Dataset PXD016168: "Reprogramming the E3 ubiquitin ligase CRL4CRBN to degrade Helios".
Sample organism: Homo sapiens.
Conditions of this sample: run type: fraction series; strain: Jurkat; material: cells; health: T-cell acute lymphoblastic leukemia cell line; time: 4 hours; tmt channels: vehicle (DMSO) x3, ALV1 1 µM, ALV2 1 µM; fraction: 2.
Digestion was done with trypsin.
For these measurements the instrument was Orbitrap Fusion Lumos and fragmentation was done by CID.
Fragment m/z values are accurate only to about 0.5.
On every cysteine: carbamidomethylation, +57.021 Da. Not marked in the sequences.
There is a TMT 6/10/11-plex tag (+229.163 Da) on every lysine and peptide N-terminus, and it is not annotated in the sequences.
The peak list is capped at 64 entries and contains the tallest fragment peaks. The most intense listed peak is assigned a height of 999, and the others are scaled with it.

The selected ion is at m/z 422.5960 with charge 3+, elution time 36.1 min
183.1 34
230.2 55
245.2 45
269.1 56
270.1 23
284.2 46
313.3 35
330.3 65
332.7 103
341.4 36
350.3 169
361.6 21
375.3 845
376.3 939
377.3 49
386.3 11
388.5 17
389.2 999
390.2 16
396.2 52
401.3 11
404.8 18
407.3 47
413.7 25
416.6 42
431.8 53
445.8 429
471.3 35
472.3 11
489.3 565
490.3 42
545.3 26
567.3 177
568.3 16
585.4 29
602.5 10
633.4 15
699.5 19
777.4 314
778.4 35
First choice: M(ox)VMGLLK
Chance of being right: 45%
Alternative assignments: M(ox)VMLGLK (confidence 20%); RGYNGLK (confidence 5%); MVM(ox)LGLK (confidence 5%)
Neutral mass: 1264.766 Da
Peak identities (best match):
183.1 34 ?
230.2 55 ?
245.2 45 y2++
269.1 56 ?
270.1 23 ?
284.2 46 ?
313.3 35 ?
330.3 65 y4++
332.7 103 b4++
341.4 36 ?
350.3 169 ?
361.6 21 ?
375.3 845 ?
376.3 939 y1
377.3 49 ?
386.3 11 ?
388.5 17 ?
389.2 999 b5++
390.2 16 ?
396.2 52 ?
401.3 11 ?
404.8 18 ?
407.3 47 ?
413.7 25 ?
416.6 42 ?
431.8 53 ?
445.8 429 ?
471.3 35 y2-H2O
472.3 11 y2-H2O iso1
489.3 565 y2
490.3 42 y2 iso1
545.3 26 ?
567.3 177 ?
568.3 16 ?
585.4 29 y3-NH3
602.5 10 ?
633.4 15 ?
699.5 19 ?
777.4 314 b5
778.4 35 b5 iso1